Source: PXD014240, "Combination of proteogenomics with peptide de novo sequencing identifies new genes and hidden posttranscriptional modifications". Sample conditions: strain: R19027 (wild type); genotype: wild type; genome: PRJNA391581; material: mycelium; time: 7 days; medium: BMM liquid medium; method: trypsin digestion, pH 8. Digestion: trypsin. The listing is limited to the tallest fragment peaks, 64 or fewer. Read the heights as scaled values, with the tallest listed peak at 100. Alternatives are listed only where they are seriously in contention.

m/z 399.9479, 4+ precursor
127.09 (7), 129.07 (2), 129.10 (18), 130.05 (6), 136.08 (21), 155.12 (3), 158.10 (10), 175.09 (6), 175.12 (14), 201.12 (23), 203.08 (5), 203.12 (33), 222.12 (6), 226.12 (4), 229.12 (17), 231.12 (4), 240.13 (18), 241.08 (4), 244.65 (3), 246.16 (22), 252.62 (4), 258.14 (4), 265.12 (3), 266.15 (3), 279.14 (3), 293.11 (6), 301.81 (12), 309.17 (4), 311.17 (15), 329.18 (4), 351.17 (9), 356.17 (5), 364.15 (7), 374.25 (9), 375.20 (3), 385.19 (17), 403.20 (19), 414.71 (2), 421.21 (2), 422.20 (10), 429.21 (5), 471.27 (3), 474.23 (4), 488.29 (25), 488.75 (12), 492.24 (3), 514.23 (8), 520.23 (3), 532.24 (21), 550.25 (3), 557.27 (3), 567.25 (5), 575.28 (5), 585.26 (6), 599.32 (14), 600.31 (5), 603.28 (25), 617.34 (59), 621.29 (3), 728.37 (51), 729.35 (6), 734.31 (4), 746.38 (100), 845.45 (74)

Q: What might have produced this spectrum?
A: {"EKYEAMVEENKAR": "secure"}

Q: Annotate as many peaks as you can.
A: 746.38 y6, 845.45 y7, 617.34 y5, 728.37 y6-H2O, 203.12 int MV-CO, 488.29 y4, 603.28 b5-H2O, 201.12 int VE-CO, 246.16 y2, 136.08 immonium Y, 532.24 b4-H2O, 403.20 b3-H2O, 240.13 b2-H2O, 229.12 int VE, 175.12 y1, 599.32 y5-H2O, 488.75 y8²⁺, 374.25 y3, 364.15 int YEA, 175.09 int AM-CO, 729.35 y6-NH3, 293.11 int YE, 600.31 y5-NH3, 203.08 int AM, 734.31 b6-H2O, 231.12 int MV, 309.17 y5²⁺, 258.14 b2, 621.29 b5, 265.12 int YE-CO, 244.65 y4²⁺, 492.24 int KYEA, 471.27 y4-NH3, 550.25 b4, 414.71 y7-NH3²⁺, 421.21 b3

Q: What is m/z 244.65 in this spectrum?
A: What appears at m/z 244.65 is y4²⁺, namely the last 4 residues (NKAR), charge 2+.